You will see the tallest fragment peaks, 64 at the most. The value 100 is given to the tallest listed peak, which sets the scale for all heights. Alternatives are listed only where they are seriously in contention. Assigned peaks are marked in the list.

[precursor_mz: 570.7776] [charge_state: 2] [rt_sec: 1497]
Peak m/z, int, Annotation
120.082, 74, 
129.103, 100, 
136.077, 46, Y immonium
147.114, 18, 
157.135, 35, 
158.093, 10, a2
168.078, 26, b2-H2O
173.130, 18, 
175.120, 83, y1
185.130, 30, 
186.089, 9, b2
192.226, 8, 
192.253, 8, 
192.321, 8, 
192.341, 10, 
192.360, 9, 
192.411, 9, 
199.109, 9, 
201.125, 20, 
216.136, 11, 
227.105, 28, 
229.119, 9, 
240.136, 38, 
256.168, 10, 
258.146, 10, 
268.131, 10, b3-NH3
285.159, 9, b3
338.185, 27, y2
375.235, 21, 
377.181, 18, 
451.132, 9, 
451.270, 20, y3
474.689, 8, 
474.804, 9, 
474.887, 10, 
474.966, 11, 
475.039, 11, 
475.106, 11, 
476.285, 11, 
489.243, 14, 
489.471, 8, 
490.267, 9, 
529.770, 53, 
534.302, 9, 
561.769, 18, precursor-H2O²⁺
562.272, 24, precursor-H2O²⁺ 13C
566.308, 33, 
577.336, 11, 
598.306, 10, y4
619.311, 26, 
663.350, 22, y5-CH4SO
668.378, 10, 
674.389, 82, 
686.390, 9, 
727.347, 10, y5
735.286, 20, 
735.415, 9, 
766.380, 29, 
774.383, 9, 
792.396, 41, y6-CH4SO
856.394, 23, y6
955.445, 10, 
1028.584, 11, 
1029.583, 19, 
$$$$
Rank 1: QGVEEM(ox)LYR
Estimated confidence: 99%
Modified residues: oxidation on M6; Precursor mass error: +11.0 ppm; Share of listed intensity explained: 29%; Cleavages seen: 7 of 8; From protein: Condensin-2 complex subunit G2 (NCAPG2, Q86XI2); Species: Homo sapiens; Residues the ladder does not order: Q1-G2

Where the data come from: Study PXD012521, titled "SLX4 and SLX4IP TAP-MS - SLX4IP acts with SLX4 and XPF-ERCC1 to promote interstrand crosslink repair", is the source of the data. Sample origin: Homo sapiens. Sample conditions: strain: HEK293T; material: cells; treatment: untreated; extract: tandem affinity purification (streptavidin and S-protein beads). The enzyme used for digestion was trypsin. The spectra come from Q Exactive, and fragmentation was by HCD.